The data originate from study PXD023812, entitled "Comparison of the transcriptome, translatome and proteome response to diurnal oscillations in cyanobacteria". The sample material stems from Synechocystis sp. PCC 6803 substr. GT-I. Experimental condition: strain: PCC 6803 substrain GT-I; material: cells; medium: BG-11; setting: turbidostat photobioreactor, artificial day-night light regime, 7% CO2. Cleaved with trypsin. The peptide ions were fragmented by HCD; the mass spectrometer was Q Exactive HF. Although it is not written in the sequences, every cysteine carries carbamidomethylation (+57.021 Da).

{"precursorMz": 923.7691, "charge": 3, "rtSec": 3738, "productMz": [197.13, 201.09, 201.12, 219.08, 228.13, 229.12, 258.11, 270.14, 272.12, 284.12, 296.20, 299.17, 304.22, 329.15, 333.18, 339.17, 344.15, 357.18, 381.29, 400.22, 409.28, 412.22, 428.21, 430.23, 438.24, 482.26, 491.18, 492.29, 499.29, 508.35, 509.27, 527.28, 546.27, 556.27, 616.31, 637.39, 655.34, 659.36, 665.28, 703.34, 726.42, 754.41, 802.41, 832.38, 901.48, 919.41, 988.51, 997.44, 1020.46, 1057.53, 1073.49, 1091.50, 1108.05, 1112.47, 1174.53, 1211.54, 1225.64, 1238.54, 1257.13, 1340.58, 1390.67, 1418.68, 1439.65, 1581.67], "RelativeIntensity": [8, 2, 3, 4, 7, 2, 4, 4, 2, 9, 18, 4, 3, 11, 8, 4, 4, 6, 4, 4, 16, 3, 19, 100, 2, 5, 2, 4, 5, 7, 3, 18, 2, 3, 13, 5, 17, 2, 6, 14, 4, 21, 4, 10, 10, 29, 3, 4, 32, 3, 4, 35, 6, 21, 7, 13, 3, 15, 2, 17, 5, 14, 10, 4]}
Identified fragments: 430.23 -> y4, 1091.50 -> y10, 1020.46 -> y9, 919.41 -> y8, 754.41 -> b8, 428.21 -> b5, 527.28 -> b6, 655.34 -> b7, 1238.54 -> y11, 703.34 -> y6, 1418.68 -> b14, 616.31 -> y5, 329.15 -> int GAEA, 901.48 -> b9, 832.38 -> y7, 284.12 -> int PGE, 333.18 -> y3, 1174.53 -> y11-CH4SO, 228.13 -> b3, 357.18 -> b4, 499.29 -> a6, 400.22 -> a5, 1073.49 -> y10-H2O, 258.11 -> int GAE, 1581.67 -> y14, 339.17 -> b4-H2O, 299.17 -> int AVQ, 344.15 -> int LDD, 726.42 -> a8, 219.08 -> int M[Oxidation]A, 988.51 -> b10, 412.22 -> y4-H2O, 509.27 -> b6-H2O, 201.12 -> int SL, 1057.53 -> b11-H2O, 272.12 -> int AEA, 201.09 -> int AE, 491.18 -> int DDLM[Oxidation], 229.12 -> int LD
Putative peptide: VGAEAVQVFSSLDDLM[Oxidation]ATSESWPGEK
Conf.: 99%
Calculated mass: 2768.2851 Da; Backbone bonds with an ion: 19 of 25; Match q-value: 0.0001; Taxon: Synechocystis sp.; Order taken from the database: V1-A3, S11-L12, G24-K26